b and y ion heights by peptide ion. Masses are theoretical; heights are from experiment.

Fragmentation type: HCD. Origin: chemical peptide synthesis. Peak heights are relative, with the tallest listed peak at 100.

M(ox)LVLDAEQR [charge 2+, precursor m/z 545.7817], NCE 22
	mz[175.119] = 4 <y1>
	mz[261.127] = 61 <b2>
	mz[303.178] = 8 <y2>
	mz[360.195] = 100 <b3>
	mz[415.722] = 2 <y7^2>
	mz[432.220] = 6 <y3>
	mz[473.279] = 12 <b4>
	mz[503.257] = 16 <y4>
	mz[588.306] = 6 <b5>
	mz[618.284] = 38 <y5>
	mz[659.343] = 2 <b6>
	mz[731.368] = 86 <y6>
	mz[788.386] = 2 <b7>
	mz[830.437] = 51 <y7>
	mz[943.521] = 3 <y8>

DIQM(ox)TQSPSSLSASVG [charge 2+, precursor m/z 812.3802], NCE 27
	mz[175.108] = 65 <y2>
	mz[229.118] = 36 <b2>
	mz[262.140] = 47 <y3>
	mz[357.177] = 77 <b3>
	mz[420.209] = 23 <y5>
	mz[504.212] = 74 <b4>
	mz[605.260] = 48 <b5>
	mz[733.319] = 77 <b6>
	mz[804.410] = 90 <y9>
	mz[820.351] = 100 <b7>
	mz[891.442] = 34 <y10>
	mz[1091.467] = 26 <b10>
	mz[1204.551] = 23 <b11>

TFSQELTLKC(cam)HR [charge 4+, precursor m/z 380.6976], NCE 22
	mz[175.119] = 7 <y1>
	mz[249.123] = 19 <b2>
	mz[272.150] = 6 <y6^3>
	mz[300.655] = 13 <y4^2>
	mz[309.845] = 2 <y7^3>
	mz[312.178] = 4 <y2>
	mz[336.155] = 2 <b3>
	mz[357.197] = 22 <y5^2>
	mz[407.721] = 100 <y6^2>
	mz[424.556] = 20 <y10^3>
	mz[464.263] = 39 <y7^2>
	mz[472.209] = 14 <y3>
	mz[473.578] = 10 <y11^3>
	mz[528.785] = 48 <y8^2>
	mz[592.814] = 8 <y9^2>
	mz[600.303] = 14 <y4>
	mz[636.330] = 10 <y10^2>
	mz[713.388] = 2 <y5>

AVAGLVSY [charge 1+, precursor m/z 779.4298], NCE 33
	mz[171.113] = 27 <b2>
	mz[182.081] = 8 <y1>
	mz[242.150] = 69 <b3>
	mz[269.113] = 24 <y2>
	mz[299.171] = 80 <b4>
	mz[368.182] = 13 <y3>
	mz[412.255] = 100 <b5>
	mz[481.266] = 7 <y4>
	mz[511.324] = 10 <b6>
	mz[598.356] = 2 <b7>

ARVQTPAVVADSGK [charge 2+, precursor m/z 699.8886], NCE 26
	mz[147.113] = 14 <y1>
	mz[204.134] = 30 <y2>
	mz[228.146] = 7 <b2>
	mz[291.166] = 97 <y3>
	mz[406.193] = 32 <y4>
	mz[412.243] = 12 <b8^2>
	mz[455.272] = 5 <b4>
	mz[461.777] = 10 <b9^2>
	mz[477.230] = 45 <y5>
	mz[497.296] = 3 <b10^2>
	mz[554.809] = 5 <b11^2>
	mz[556.320] = 12 <b5>
	mz[576.299] = 35 <y6>
	mz[675.367] = 4 <y7>
	mz[724.410] = 15 <b7>
	mz[823.478] = 45 <b8>
	mz[843.457] = 23 <y9>
	mz[922.547] = 46 <b9>
	mz[944.505] = 8 <y10>
	mz[993.584] = 28 <b10>
	mz[1108.611] = 100 <b11>
	mz[1171.632] = 11 <y12>
	mz[1195.643] = 25 <b12>
	mz[1252.664] = 24 <b13>